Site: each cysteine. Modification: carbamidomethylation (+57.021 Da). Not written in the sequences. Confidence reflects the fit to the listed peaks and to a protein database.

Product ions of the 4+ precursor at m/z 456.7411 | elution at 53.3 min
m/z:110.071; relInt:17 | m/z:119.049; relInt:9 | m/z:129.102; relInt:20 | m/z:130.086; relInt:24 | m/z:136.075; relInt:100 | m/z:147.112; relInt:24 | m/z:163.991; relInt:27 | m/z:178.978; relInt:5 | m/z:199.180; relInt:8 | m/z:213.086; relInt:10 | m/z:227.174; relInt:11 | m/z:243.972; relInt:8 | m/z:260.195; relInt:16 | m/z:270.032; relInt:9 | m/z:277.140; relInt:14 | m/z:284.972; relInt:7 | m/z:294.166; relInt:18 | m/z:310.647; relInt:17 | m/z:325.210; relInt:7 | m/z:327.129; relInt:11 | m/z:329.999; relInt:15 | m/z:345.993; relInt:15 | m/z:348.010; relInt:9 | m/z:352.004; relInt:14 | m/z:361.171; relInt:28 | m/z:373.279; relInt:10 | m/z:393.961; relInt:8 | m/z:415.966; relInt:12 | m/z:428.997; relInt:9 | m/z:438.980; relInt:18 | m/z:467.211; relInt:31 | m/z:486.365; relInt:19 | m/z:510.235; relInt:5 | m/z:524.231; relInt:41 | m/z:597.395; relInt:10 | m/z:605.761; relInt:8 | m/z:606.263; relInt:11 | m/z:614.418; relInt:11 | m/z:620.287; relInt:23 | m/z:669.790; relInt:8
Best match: HRPNDTPDNYQLLLK (99%)
Chemical formula: C80H126N24O25
Precursor error: +1.5 ppm
Neutral mass: 1822.935 Da
Order not fixed by the main ion series: H1-R2, P3-D5, P7-D8
Labelled peaks: {"immonium Y": 136.075, "b9++": 524.231, "b8++": 467.211, "b6++": 361.171, "y1-NH3+": 130.086, "y1+": 147.112, "b5+": 620.287, "y1-H2O+": 129.102, "y4+": 486.365, "b2+": 294.166, "immonium H": 110.071, "b5++": 310.647, "y2+": 260.195, "b2-NH3+": 277.140, "y5+": 614.418, "b10++ M+1": 606.263, "internal-PND": 327.129, "internal-LL": 227.174, "y3+": 373.279, "y5-NH3+": 597.395, "internal-PD": 213.086, "internal-LL-CO": 199.180, "b10++": 605.761, "b11++": 669.790}

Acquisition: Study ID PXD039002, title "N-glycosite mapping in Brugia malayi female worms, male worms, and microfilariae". Taxonomy: Brugia malayi. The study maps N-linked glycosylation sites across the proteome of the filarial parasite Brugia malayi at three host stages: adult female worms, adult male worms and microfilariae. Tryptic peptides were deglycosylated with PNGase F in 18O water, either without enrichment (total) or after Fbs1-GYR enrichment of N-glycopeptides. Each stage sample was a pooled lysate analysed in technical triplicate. Conditions of this sample: material: whole worms; time: adult female; treatment: PNGase F deglycosylation in 18O water; extract: total tryptic peptides (no enrichment). The protein sample was treated with trypsin for digestion. Acquisition details: instrument Q Exactive, fragmentation HCD.